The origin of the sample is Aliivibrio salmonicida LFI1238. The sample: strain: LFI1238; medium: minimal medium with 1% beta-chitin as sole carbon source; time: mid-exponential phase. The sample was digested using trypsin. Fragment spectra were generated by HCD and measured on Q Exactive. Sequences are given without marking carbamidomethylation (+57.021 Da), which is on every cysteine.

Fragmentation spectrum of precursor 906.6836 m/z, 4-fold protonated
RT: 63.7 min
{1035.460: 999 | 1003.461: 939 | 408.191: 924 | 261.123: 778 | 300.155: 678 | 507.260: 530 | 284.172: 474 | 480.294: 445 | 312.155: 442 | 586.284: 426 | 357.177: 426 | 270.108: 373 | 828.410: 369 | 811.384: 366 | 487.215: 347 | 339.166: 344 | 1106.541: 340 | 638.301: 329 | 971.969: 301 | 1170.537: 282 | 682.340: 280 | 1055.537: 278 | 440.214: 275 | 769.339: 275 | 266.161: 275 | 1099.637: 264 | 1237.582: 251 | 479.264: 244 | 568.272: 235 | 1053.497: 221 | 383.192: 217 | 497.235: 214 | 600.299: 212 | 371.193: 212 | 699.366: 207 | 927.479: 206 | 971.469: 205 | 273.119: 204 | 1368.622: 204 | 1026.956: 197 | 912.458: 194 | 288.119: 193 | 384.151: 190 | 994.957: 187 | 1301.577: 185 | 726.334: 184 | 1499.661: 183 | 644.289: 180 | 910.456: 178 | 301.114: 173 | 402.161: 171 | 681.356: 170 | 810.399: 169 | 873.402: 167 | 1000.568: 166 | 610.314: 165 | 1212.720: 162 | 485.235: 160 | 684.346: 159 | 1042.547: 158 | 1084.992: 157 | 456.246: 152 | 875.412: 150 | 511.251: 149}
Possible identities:
1. AIDANTLEVQLDTAVPYFVMMMGHTTM(+15.99)M(+15.99)PVHK [probable]
Mods: oxidation on M27 and oxidation on M28; Elemental formula: C158H251N39O48S5; Monoisotopic mass: 3622.7002 Da; Precursor mass error: +1.4 ppm; Explained intensity: 69%; Bonds covered: 15 of 31; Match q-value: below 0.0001; From protein: Oligopeptide transport system permease protein B (oppA, B6EH49); Taxon: Aliivibrio salmonicida; Measured neutral mass: 3622.705 Da; Order taken from the database: A1-D3, L11-A14, P16-M21, G23-T25, T26-M28, P29-V30, H31-K32
Fragment ions:
| m/z | ion |
|---|---|
| 266.161 | y2-18 |
| 270.108 | internal-DTA-18 |
| 284.172 | y2 |
| 288.119 | internal-DTA |
| 300.155 | b3 |
| 301.114 | internal-DAN |
| 339.166 | internal-EVQ-18 |
| 357.177 | internal-EVQ |
| 371.193 | b4 |
| 402.161 | internal-DANT |
| 408.191 | internal-PYF |
| 456.246 | internal-VQLD |
| 480.294 | y4 |
| 485.235 | b5 |
| 507.260 | internal-VPYF |
| 568.272 | b6-18 |
| 586.284 | b6 |
| 638.301 | internal-PYFVM |
| 681.356 | b7-18 |
| 682.340 | b7-17 |
| 699.366 | b7 |
| 769.339 | internal-PYFVMM |
| 810.399 | b8-18 |
| 811.384 | b8-17 |
| 828.410 | b8 |
| 875.412 | y7 |
| 910.456 | b9-17 |
| 912.458 | y8-64 |
| 927.479 | b9 |
| 1003.461 | y17-64(2+) |
| 1026.956 | y17-17(2+) |
| 1035.460 | y17(2+) |
| 1055.537 | b10 |
| 1084.992 | y18(2+) |
| 1106.541 | y10-64 |
| 1170.537 | y10 |
| 1237.582 | y11-64 |
| 1301.577 | y11 |
| 1368.622 | y12-64 |
| 1499.661 | y13-64 |